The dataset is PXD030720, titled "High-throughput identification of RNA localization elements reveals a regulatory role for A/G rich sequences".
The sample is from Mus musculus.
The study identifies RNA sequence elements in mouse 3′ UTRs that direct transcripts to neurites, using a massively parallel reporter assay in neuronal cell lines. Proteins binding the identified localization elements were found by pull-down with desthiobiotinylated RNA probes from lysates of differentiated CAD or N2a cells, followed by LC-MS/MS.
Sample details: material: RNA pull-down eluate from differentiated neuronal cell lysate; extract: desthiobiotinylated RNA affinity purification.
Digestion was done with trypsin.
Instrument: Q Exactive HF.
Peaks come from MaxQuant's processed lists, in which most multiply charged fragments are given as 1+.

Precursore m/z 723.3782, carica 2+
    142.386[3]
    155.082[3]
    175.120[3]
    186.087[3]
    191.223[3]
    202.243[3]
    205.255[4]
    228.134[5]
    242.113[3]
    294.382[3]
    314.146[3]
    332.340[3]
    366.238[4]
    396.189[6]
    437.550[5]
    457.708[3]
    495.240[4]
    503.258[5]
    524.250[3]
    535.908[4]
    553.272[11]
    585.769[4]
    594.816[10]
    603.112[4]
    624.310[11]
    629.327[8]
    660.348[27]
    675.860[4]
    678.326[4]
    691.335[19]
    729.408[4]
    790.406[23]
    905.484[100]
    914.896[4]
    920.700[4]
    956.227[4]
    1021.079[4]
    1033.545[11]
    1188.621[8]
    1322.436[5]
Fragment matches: 175.120: y1 +R; 553.272: y4 +SQY; 624.310: y5 +A; 905.484: y8 +PAL; 1033.545: y9 +Q; 228.134: b2 +LN; 396.189: b4-NH3; 524.250: b5-NH3; 186.087: GQ internal; 314.146: GQQ internal
Putative peptide: LNGQQPALASQYR, probability 0.99
Modified residues: none; Formula: C62H100N20O20; Calculated monoisotopic mass: 1444.7423 Da; Backbone bonds with an ion: 6 of 12; From protein: Protein PRRC2C (Prrc2c, Q3TLH4); Observed mass: 1444.742 Da